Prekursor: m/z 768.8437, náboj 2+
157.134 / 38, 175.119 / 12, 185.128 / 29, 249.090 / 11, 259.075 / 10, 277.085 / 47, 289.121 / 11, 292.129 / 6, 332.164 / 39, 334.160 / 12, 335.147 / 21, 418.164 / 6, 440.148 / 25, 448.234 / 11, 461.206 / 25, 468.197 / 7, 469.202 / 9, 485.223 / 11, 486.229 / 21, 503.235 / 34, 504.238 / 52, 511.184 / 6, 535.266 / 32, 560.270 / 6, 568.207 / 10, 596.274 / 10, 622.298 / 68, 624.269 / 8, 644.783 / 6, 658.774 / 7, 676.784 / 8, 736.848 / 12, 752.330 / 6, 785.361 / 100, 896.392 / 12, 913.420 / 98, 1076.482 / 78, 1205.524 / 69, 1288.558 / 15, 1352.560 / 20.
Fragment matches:
- 157.134: a2
- 175.119: y1
- 185.128: b2
- 249.090: int. M[+15.9949]E-28
- 259.075: int. M[+15.9949]E-18
- 277.085: int. M[+15.9949]E
- 292.129: int. YQ
- 332.164: b3
- 335.147: y2
- 440.148: int. M[+15.9949]EY
- 448.234: y3
- 461.206: b4
- 535.266: y4
- 560.270: b5-64
- 568.207: int. M[+15.9949]EYQ
- 596.274: a5
- 622.298: y5
- 624.269: b5
- 644.783: y10-64^2
- 676.784: y10^2
- 736.848: prec-64^2
- 752.330: b6
- 785.361: y6
- 896.392: y7-17
- 913.420: y7
- 1076.482: y8
- 1205.524: y9
- 1288.558: y10-64
- 1352.560: y10
ID: AIM[+15.9949]EYQYSSIC[+57.0215]R
Estimated probability: 99%
Other candidates: none found
Mods: oxidation on M3 and carbamidomethylation on C11; Molecular formula: C65H101N17O22S2; Share of listed intensity explained: 83%; Measured neutral mass: 1535.673 Da; Order not fixed by the main ion series: A1-I2

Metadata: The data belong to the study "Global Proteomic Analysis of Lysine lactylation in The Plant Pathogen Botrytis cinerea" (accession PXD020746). The sample: organism: Botrytis cinerea; strain: B05.10; material: mycelium; genotype: wild type; medium: YEPD; extract: anti-lactyllysine enriched tryptic peptides. The proteins were cleaved with trypsin. Instrument: Q Exactive HF, HCD.